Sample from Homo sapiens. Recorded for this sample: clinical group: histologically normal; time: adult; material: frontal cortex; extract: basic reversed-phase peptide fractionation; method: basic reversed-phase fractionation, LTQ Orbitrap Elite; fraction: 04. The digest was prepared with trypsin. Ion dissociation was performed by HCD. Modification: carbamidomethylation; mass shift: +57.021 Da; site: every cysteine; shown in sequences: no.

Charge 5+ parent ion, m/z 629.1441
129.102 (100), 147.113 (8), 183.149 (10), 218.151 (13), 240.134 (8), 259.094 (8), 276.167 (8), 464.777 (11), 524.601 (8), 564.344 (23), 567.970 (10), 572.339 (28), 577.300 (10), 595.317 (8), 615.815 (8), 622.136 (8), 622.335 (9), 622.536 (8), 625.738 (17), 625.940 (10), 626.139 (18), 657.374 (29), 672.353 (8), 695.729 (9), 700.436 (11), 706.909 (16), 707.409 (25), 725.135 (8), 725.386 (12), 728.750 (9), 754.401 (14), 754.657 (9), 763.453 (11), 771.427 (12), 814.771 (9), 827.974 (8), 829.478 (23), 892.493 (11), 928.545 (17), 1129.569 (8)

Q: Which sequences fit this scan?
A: KVEEKSEEVATKEELVADAKVEKPEKAK [confident, 99%]

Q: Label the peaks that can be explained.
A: 129.10 (y1-18), 147.11 (y1), 218.15 (y2), 259.09 (int EE), 464.78 (y8^2), 564.34 (y10^2), 572.34 (y5), 577.30 (b15^3), 615.82 (b11^2), 625.74 (precursor-17^5), 625.94 (precursor-17^5+i), 626.14 (precursor-17^5+2i), 657.37 (y12^2), 672.35 (b18^3), 700.44 (y6), 706.91 (y13^2), 707.41 (y13^2+i), 763.45 (y14^2), 771.43 (y21^3), 827.97 (y15^2), 829.48 (y7), 892.49 (y16^2), 928.55 (y8), 1129.57 (b10)

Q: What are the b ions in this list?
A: b10, b11, b15 and b18.

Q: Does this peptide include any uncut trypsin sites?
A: Number missed: 5, directly after K1, K5, K12, K20 and K26.